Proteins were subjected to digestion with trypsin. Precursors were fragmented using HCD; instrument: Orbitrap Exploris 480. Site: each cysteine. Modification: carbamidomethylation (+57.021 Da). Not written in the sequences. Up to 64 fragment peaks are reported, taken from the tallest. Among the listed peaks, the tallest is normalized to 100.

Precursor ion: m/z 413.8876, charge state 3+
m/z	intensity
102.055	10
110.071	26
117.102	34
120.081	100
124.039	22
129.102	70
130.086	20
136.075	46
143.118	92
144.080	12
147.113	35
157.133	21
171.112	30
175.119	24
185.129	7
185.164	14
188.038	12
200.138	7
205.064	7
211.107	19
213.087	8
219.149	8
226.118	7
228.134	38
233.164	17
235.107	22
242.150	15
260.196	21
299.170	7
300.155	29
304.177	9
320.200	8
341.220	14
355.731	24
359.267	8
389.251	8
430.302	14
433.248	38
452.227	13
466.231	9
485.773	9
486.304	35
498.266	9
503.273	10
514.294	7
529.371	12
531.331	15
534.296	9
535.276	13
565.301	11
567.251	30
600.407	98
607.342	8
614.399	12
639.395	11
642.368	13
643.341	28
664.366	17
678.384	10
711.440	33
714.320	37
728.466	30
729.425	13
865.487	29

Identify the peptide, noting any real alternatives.
GLGM[+15.9949]PEHLITR
P(correct): 99%

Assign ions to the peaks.
175.119 [y1], 389.251 [y3], 639.395 [y5], 320.200 [y5 2+], 865.487 [y7], 433.248 [y7 2+], 535.276 [y9 2+], 171.112 [b2], 228.134 [b3], 503.273 [y9-CH4SO 2+], 143.118 [a2], 200.138 [a3], 102.055 [immonium E], 110.071 [immonium H]

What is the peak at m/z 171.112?
That peak, m/z 171.112, is b2: the first 2 residues (GL), charge 1+.

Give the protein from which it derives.
GMP synthase [glutamine-hydrolyzing] (guaA_2, A0A6N2WNV1, Bacteroides intestinalis), residues 372 to 382; number of other genes with the same peptide: 1.

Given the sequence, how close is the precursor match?
The calculated m/z comes out at 413.8887, for an error of -2.6 ppm.

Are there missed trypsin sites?
Missed cleavages: none.